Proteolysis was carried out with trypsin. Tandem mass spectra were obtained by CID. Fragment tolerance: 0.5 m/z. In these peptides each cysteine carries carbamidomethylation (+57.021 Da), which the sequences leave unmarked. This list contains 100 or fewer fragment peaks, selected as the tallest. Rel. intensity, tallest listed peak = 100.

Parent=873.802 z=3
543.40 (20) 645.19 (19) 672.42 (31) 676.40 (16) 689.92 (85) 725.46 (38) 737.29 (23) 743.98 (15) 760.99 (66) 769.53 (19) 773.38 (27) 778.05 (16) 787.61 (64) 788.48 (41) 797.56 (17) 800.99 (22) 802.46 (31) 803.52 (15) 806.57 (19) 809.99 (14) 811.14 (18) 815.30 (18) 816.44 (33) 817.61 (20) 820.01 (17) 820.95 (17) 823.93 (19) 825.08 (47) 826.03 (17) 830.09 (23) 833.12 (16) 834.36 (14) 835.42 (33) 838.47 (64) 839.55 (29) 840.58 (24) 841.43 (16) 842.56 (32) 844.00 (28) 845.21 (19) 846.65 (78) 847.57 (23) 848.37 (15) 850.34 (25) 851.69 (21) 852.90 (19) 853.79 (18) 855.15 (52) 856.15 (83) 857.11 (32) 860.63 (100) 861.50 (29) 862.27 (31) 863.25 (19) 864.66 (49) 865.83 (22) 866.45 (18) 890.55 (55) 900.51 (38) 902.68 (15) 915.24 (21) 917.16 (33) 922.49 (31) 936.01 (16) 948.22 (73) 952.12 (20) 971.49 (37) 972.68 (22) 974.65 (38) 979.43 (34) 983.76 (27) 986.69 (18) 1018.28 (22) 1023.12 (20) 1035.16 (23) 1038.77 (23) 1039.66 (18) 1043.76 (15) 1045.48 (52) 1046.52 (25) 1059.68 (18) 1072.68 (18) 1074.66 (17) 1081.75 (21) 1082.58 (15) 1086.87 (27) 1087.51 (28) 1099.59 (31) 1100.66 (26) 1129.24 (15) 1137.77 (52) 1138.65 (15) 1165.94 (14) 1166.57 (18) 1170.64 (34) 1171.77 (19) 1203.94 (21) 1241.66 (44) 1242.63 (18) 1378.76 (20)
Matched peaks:
ion	m/z
y5	543.40
y6	672.42
y8	900.51
y9	971.49
y10	1099.59
y11	1170.64
y16²⁺	866.45
y17²⁺	922.49
y18²⁺	979.43
y19²⁺	1043.76
y21²⁺	1137.77
y22³⁺	802.46
b9	1045.48
b13²⁺	725.46
b14²⁺	760.99
b15²⁺	825.08
b16²⁺	860.63
b17²⁺	917.16
b18²⁺	974.65
b20²⁺	1074.66
b22²⁺	1166.57
y13²⁺ or b12²⁺	689.92
y12 or b11	1241.66
y13 or b12	1378.76
y9 M+1	972.68
b9 M+1	1046.52
y10 M+1	1100.66
y11 M+1	1171.77
Rank 1: (+42.01)-ATMTSELLRPVHAAQALDEAALLR (confidence 99%)
Matched intensity: 35% | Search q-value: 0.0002 | Observed mass: 2618.384 Da